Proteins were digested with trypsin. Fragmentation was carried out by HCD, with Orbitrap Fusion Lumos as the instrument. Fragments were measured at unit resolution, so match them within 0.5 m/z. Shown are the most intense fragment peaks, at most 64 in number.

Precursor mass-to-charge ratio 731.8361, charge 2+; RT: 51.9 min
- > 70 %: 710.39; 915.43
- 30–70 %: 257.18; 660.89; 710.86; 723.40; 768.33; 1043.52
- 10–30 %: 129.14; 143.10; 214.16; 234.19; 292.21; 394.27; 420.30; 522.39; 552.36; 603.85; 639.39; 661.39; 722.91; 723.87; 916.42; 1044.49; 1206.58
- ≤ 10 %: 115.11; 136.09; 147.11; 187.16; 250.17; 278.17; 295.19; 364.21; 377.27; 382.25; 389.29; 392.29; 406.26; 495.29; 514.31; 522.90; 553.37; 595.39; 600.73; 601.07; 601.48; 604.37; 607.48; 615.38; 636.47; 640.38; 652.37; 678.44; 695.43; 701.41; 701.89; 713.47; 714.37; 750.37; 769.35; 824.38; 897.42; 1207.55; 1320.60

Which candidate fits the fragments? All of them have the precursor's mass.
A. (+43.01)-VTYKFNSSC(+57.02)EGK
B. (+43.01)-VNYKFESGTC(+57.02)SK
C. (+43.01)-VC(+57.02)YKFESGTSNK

B: (+43.01)-VNYKFESGTC(+57.02)SK.

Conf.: very likely
Assignments:
| m/z | ion |
|---|---|
| 915.43 | y8 |
| 1043.52 | y9 |
| 257.18 | b2 |
| 660.89 | y11^2+ |
| 768.33 | y7 |
| 639.39 | y6 |
| 916.42 | y8 isotope |
| 129.14 | y1-18 |
| 1206.58 | y10 |
| 722.91 | precursor-18^2+ |
| 603.85 | y10^2+ |
| 1044.49 | y9 isotope |
| 522.39 | y9^2+ |
| 234.19 | y2 |
| 394.27 | y3 |
| 420.30 | b3 |
| 143.10 | b1 |
| 552.36 | y5 |
| 392.29 | a3 |
| 769.35 | y7 isotope |
| 897.42 | y8-18 |
| 824.38 | b6 |
| 115.11 | a1 |
| 695.43 | b5 |
| 495.29 | y4 |
| 1207.55 | y10 isotope |
| 147.11 | y1 |
| 377.27 | y3-17 |
| 136.09 | imm. Y |
| 1320.60 | y11 |
| 750.37 | y7-18 |
| 640.38 | y6 isotope |
| 678.44 | b5-17 |
| 553.37 | y5 isotope |